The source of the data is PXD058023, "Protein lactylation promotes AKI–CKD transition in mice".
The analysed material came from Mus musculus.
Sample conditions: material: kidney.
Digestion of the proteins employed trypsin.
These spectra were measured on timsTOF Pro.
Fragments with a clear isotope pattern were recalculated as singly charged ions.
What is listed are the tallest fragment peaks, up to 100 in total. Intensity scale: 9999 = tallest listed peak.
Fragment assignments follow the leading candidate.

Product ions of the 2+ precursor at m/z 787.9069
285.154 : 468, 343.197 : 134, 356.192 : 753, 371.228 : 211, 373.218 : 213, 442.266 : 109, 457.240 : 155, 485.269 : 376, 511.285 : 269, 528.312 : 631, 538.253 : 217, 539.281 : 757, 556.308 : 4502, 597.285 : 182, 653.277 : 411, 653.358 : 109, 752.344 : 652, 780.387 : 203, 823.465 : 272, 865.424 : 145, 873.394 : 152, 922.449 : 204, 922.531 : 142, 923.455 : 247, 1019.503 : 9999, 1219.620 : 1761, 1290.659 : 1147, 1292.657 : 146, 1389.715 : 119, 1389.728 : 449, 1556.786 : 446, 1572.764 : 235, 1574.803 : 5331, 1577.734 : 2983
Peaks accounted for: 538.25 y4 | 653.28 y5 +D | 752.34 y6 +V | 865.42 y7 +L | 922.45 y8 +G | 1019.50 y9 +P | 1219.62 y10 +K[Lactyl] | 1290.66 y11 +A | 1389.73 y12 +V | 285.15 b3 +ANV | 356.19 b4 +A | 556.31 b5 +K[Lactyl] | 653.36 b6 +P | 823.47 b8 +GL | 922.53 b9 +V | 539.28 b5-NH3 | 528.31 a5 | 1574.80 precursor | 371.23 int VAK[Lactyl] | 485.27 int NVAK[Lactyl] | 597.29 int PGLVDD
Putative peptide: ANVAK[Lactyl]PGLVDDFEK [favoured]
Neutral mass: 1573.799 Da